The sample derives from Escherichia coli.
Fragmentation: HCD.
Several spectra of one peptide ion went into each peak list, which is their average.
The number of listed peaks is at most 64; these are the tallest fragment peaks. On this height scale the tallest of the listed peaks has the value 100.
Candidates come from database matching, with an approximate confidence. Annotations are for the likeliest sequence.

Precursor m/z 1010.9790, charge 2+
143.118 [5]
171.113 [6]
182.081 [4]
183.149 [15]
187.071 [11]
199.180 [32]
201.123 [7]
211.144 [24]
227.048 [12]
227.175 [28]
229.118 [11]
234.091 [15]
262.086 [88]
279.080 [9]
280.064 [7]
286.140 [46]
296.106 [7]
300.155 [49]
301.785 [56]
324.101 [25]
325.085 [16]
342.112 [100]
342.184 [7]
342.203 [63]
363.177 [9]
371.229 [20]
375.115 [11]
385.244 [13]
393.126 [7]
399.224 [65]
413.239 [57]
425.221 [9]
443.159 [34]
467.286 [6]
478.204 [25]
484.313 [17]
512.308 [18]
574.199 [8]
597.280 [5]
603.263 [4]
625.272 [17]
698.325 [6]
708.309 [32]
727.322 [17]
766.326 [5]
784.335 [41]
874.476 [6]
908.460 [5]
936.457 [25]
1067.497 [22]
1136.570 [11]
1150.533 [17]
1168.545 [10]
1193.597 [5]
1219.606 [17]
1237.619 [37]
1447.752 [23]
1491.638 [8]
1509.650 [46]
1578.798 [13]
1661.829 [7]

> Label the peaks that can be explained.
y1 182.08
y2 342.11
y3 443.16
y4 574.20
y6 784.34
y13 1509.65
b2 227.18
b3 342.20
b4 413.24
b5 512.31
b9 874.48
b11 1136.57
b12 1237.62
b14 1447.75
b15 1578.80
y2-H2O 324.10
y6-H2O 766.33
y13-H2O 1491.64
b12-H2O 1219.61
b16-H2O 1661.83
a2 199.18
a4 385.24
a5 484.31
internal AV-CO 143.12
internal AV 171.11
internal PL-CO 183.15
internal DA 187.07
internal LD-CO 201.12
internal PL 211.14
internal LD 229.12
internal TC[Carbamidomethyl]-CO 234.09
internal TC[Carbamidomethyl] 262.09
internal DAV 286.14
internal LDA 300.16
internal PLM 342.18
internal PAGH 363.18
internal MTC[Carbamidomethyl]-H2O 375.12
internal MTC[Carbamidomethyl] 393.13
internal LDAV 399.22
internal PAGHD 478.20
internal PLMTC[Carbamidomethyl] 603.26
internal PAGHDF 625.27

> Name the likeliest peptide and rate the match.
{"ILDAVPAGHDFTPLMTC[Carbamidomethyl]Y": "99%"}

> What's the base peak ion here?
The peak at m/z 342.112 is the ion y2, which here means the last 2 residues (CY), charge 1+.

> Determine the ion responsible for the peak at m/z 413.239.
Peak m/z 413.239 -> b4: the first 4 residues (ILDA), charge 1+.

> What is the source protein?
Dihydroorotase (pyrC, P05020), residues 63 to 80.